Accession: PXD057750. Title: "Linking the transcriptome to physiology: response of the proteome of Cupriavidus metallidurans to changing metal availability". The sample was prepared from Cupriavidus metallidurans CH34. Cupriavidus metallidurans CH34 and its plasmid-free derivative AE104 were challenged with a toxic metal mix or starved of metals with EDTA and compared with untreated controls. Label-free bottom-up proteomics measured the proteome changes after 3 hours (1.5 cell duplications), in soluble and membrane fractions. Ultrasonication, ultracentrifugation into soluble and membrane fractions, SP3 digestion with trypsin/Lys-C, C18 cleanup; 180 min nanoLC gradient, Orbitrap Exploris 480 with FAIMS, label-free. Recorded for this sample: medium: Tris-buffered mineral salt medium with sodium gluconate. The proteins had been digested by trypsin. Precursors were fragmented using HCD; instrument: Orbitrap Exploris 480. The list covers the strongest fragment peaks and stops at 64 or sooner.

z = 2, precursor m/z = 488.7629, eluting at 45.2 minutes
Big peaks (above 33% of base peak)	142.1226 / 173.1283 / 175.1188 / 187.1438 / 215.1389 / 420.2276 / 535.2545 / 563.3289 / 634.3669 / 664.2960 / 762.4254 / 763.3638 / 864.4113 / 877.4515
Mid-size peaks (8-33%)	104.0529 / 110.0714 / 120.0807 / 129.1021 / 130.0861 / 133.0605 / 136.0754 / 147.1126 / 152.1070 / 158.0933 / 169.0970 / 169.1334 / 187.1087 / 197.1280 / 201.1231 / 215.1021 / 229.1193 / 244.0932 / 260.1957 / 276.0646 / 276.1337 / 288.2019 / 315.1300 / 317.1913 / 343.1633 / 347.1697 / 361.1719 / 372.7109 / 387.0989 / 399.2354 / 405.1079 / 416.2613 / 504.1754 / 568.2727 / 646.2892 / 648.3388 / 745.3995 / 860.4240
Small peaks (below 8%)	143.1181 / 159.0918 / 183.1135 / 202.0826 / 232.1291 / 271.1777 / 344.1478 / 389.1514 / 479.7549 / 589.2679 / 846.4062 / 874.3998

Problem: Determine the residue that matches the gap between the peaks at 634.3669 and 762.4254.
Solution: gap=128.0585; residue=glutamine (Q); residue mass=128.0586

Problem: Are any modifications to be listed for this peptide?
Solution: No, none to report.

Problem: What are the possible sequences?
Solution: VDQAFQIR (confidence 99%)

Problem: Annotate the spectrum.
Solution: immonium F 120.0807 | y1-NH3 158.0933 | y1 175.1188 | a2 187.1087 | b2 215.1021 | y2-NH3 271.1777 | y2 288.2019 | DQA internal 315.1300 | b3 343.1633 | QAF internal 347.1697 | y3-NH3 399.2354 | y3 416.2613 | precursor-H2O++ 479.7549 | y4 563.3289 | y5 634.3669 | y6-NH3 745.3995 | y6 762.4254 | y7-NH3 860.4240 | y7 877.4515
Probably mixed in: ITVEDC(cam)LK/2 at m/z 489.25, with y1 147.1126 | b2 215.1389 | y2 260.1957 | y3 420.2276 | y4 535.2545 | y5 664.2960 | y6 763.3638 | y7 864.4113